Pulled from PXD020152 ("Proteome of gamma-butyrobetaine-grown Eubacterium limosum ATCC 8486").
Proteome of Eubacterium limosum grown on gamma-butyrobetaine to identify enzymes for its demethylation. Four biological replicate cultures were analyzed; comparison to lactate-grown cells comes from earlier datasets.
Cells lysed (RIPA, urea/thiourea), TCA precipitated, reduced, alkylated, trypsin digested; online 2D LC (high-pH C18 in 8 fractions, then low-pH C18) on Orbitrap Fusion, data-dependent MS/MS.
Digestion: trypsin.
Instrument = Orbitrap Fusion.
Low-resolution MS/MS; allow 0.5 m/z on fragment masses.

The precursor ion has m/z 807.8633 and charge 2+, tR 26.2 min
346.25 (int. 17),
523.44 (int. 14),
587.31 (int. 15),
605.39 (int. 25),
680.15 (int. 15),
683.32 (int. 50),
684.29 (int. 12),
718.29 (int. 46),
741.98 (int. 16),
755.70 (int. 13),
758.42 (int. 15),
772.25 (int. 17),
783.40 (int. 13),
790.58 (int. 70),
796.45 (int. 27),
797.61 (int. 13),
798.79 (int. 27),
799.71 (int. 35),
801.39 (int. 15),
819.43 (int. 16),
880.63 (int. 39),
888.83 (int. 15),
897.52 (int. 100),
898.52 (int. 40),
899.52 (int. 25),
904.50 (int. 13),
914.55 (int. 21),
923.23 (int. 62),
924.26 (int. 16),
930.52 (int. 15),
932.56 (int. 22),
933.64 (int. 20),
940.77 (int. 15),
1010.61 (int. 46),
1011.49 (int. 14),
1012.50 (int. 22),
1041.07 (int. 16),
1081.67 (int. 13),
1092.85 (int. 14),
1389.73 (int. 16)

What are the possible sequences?
1) VMDSTAITLC(+57.02)M(+15.99)DNK [0.99]

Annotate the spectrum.
523.44: y4
683.32: y5
796.45: y6
897.52: y7
1010.61: y8
1081.67: y9
758.42: y13^2+
346.25: b3
605.39: b6
819.43: b8
932.56: b9
587.31: b6-H2O
801.39: b8-H2O
914.55: b9-H2O
798.79: precursor-H2O^2+
684.29: y5 13C
797.61: y6 13C
898.52: y7 13C
1011.49: y8 13C